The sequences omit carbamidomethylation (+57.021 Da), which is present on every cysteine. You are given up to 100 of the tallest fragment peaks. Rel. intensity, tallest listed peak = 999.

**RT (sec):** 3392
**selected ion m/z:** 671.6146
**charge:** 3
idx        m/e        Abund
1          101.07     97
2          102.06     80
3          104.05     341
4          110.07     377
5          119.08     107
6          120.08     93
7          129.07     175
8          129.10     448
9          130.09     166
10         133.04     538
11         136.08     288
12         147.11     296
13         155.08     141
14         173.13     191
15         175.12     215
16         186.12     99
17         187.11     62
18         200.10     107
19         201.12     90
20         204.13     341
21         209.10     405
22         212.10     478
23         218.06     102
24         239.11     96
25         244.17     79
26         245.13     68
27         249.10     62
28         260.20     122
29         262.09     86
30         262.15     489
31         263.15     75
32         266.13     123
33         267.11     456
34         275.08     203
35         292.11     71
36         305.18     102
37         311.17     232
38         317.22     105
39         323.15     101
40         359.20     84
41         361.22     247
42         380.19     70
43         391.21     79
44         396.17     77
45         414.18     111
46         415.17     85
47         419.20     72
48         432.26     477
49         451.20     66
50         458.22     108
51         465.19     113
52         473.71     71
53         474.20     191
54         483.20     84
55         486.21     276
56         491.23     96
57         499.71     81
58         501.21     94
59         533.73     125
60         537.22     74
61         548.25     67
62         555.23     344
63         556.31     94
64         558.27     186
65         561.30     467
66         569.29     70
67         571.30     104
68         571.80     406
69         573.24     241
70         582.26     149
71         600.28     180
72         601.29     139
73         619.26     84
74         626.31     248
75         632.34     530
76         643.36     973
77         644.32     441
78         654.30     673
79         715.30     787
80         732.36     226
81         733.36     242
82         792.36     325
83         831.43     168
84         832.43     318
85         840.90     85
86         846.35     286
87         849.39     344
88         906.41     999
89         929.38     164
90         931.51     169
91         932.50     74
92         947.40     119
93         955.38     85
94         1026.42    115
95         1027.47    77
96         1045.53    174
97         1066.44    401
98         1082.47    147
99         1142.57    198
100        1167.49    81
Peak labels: y1 175.12; y2 262.15; y3 361.22; y4 432.26; y5 561.30; y6 632.34; y7 792.36; y8 849.39; y9 906.41; y10 1066.44; y10++ 533.73; y11 1167.49; b2 267.11; b3 414.18; b4 501.21; b5 600.28; b6 715.30; b7 846.35; b8 947.40; b8++ 474.20; y2-NH3 245.13; b2-H2O 249.10; b3-H2O 396.17; b4-H2O 483.20; b5-H2O 582.26; b8-H2O 929.38; b8-H2O++ 465.19; a2 239.11; int CGG 275.08; imm E 102.06; imm M 104.05; imm H 110.07; imm F 120.08; imm C(cam) 133.04
Ranking:
#1 HEFSVDMTCGGCAEAVSR [99%]
Error: +1.7 ppm
Protein: Copper transport protein ATOX1 (ATOX1, O00244)
Residues: 4-21
Protein's organism: Homo sapiens
Measured neutral mass: 2011.822 Da
Residues the ladder does not order: H1-E2
Apparently also in the isolation window: GAAPNVVYTYTGK (2+, m/z 670.85): b2 129.07; y1 147.11; b3 200.10; y2 204.13; y3 305.18; y5 569.29; y6 732.36; y7 831.43

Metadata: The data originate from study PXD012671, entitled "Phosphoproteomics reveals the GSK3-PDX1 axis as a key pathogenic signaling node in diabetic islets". Species in the dataset: Homo sapiens and Mus musculus. Recorded for this sample: material: pancreatic islets. The protein sample was treated with trypsin for digestion. The mass spectrometer used was Q Exactive, with HCD as the fragmentation method.